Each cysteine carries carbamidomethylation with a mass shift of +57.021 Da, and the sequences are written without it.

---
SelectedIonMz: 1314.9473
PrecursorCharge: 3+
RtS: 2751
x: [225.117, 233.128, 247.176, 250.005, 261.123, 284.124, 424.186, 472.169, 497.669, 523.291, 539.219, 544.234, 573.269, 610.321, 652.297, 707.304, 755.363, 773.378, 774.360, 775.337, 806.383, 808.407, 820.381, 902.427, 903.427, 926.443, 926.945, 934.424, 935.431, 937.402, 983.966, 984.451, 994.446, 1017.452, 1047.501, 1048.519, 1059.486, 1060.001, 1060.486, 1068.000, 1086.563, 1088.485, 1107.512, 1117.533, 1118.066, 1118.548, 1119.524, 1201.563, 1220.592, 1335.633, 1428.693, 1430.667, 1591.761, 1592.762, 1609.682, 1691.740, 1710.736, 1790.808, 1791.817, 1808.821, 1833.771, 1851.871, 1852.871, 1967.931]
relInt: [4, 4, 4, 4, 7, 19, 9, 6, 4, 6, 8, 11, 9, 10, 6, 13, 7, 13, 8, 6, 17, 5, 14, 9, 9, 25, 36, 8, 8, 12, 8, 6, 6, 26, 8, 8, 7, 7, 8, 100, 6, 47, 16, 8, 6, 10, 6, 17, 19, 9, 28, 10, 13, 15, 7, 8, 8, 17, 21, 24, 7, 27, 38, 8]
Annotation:
PY-CO internal	233.13
PY internal	261.12
PAD internal	284.12
PYY internal	424.19
y4	523.29
b6	573.27
y5	610.32
PADPYY internal	707.30
y6-H2O	755.36
y6	773.38
b9	774.36
y7	902.43
y7 13C	903.43
y15++	926.44
y15++ 13C	926.95
b10	937.40
y16++	983.97
b11	994.45
y8	1017.45
y18-NH3++	1059.49
y18++	1068.00
y9	1088.49
b12	1107.51
y19++	1117.53
y10	1201.56
b13	1220.59
b14	1335.63
y12	1428.69
y13	1591.76
y13 13C	1592.76
b18-H2O	1691.74
b19-H2O	1790.81
b19-H2O 13C	1791.82
b19	1808.82
y15	1851.87
y15 13C	1852.87
Possible sequences:
#1 AIMDAASGGYGLIDGTDTVPADPYYLNLAN[Deamidated]EYSYNVK: 99%
Mods: deamidation on N30 | Formula: C176H260N40O61S | Calculated mass: 3941.8193 Da | Precursor error: +0.2 ppm | Bonds covered: 20 of 36 | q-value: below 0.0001 | Protein: Heme-binding protein A (hbpA, A0A0D8FTQ9) | Residues: 310-346 | Species: Ferrimicrobium acidiphilum | Observed mass: 3941.820 Da | Residues whose order the peaks leave open: A1-A6, S7-G9, G15-T18, P20-A21, P23-Y24, L26-N27, Y34-K37

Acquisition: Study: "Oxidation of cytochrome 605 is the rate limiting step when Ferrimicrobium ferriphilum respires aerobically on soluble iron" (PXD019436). Sampled organism(s): Ferrimicrobium acidiphilum DSM 19497. Protein cleavage by trypsin. Spectra were recorded on Orbitrap Fusion using HCD fragmentation.